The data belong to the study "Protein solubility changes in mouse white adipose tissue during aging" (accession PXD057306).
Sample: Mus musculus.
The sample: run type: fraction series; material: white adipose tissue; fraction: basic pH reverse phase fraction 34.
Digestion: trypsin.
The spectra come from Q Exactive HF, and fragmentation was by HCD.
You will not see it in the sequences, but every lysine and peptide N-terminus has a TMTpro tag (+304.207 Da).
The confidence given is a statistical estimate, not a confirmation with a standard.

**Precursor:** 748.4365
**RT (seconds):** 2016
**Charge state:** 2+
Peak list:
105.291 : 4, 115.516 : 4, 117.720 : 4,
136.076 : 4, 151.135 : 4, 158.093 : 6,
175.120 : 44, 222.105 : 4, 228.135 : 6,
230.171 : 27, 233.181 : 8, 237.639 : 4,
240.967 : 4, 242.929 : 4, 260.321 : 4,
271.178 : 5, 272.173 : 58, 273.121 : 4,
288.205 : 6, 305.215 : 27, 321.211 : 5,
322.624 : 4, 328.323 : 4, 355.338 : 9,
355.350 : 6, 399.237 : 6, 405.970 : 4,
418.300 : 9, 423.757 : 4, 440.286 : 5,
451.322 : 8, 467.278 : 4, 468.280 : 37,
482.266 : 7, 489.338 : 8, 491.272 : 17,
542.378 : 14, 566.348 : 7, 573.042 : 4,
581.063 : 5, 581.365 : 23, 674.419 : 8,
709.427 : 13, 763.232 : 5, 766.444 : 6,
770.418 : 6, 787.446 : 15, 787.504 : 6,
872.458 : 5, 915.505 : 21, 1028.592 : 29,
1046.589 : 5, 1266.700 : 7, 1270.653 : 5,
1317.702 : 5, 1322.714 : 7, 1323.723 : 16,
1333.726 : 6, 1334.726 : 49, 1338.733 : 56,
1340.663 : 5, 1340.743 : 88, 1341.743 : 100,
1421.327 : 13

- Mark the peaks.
  Imm-Y 136.076; y1-NH3 158.093; y1 175.120; y2-NH3 271.178; int. GNT 273.121; y2 288.205; intact tag 305.215; y3-NH3 399.237; a1 440.286; b1 468.280; b2 581.365; b3 709.427; b4 766.444; y7-NH3 770.418; y7 787.446; y8 915.505; y9 1028.592

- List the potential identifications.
  #1 YLQGNTVQLR (prob. 0.99)

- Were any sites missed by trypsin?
  Missed sites: 0.

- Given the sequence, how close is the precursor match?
  m/z (calc) = 748.4312; error = +7.0 ppm.